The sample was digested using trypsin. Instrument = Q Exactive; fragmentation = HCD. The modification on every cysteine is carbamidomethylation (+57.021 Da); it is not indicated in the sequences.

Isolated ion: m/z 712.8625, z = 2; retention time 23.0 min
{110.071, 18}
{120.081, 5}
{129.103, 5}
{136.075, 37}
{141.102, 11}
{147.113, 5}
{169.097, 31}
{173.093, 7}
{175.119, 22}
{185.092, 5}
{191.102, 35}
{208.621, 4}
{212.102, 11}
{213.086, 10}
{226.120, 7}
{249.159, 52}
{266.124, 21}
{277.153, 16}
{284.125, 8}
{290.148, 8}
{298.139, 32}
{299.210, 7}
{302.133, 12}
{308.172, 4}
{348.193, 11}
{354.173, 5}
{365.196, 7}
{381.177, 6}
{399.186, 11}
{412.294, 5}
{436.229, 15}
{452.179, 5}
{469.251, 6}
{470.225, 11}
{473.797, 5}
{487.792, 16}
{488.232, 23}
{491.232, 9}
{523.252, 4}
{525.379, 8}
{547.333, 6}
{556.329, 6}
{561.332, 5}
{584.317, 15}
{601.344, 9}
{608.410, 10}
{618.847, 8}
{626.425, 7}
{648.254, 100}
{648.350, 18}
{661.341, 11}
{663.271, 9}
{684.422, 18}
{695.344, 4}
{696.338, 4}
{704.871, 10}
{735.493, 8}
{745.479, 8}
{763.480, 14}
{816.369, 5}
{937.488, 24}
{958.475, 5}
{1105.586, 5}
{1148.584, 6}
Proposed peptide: YIAVHQPQPAETA, secure
PTMs: none
Elemental formula: C64H97N17O20
Error: +0.6 ppm
Explained intensity: 44%
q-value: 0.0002
Observed mass: 1423.710 Da
Order not shown by the fragments: Y1-I2, V4-H5, Q6-Q8, P9-A10, T12-A13
Fragment annotation: 191.102 = y2; 488.232 = y5; 1148.584 = y11; 277.153 = b2; 348.193 = b3; 584.317 = b5; 937.488 = b8; 469.251 = b8²⁺; 1105.586 = b10; 173.093 = y2-H2O; 302.133 = y3-H2O; 470.225 = y5-H2O; 695.344 = b6-NH3; 249.159 = a2; 298.139 = int PAE; 308.172 = int AVH; 365.196 = int VHQ; 399.186 = int PAET; 436.229 = int AVHQ; 491.232 = int HQPQ; 523.252 = int PQPAE; 110.071 = immonium H; 136.075 = immonium Y